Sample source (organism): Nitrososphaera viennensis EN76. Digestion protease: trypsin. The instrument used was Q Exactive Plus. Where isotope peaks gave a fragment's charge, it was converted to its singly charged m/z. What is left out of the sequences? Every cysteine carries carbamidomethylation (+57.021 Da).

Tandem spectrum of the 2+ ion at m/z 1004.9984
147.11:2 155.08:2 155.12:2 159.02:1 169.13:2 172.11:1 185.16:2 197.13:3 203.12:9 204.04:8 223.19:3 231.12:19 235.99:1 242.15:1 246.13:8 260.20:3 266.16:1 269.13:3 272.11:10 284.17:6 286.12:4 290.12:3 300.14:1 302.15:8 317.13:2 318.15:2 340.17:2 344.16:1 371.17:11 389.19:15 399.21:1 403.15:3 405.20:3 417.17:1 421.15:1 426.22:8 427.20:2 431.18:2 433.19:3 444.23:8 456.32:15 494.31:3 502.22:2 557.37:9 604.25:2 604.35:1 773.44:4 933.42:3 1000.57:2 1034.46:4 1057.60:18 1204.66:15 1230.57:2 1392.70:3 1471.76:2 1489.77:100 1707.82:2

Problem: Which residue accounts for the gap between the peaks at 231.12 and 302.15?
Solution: The step is 71.03; alanine (A) has residue mass 71.04 and matches it.

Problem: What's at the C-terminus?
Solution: K, lysine.

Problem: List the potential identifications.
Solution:
* VMASMPGMFGGGLTDTPVIK (0.99)

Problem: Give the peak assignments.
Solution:
- 147.11: y1
- 260.20: y2
- 456.32: y4
- 557.37: y5
- 773.44: y7
- 1000.57: y10
- 1057.60: y11
- 1204.66: y12
- 1489.77: y15
- 231.12: b2
- 302.15: b3
- 389.19: b4
- 1471.76: y15-H2O
- 371.17: b4-H2O
- 502.22: b5-H2O
- 203.12: a2
- 155.08: int. PG
- 169.13: int. PV-CO
- 197.13: int. PV
- 272.11: int. MAS-H2O
- 286.12: int. MPG
- 290.12: int. MAS
- 433.19: int. PGMF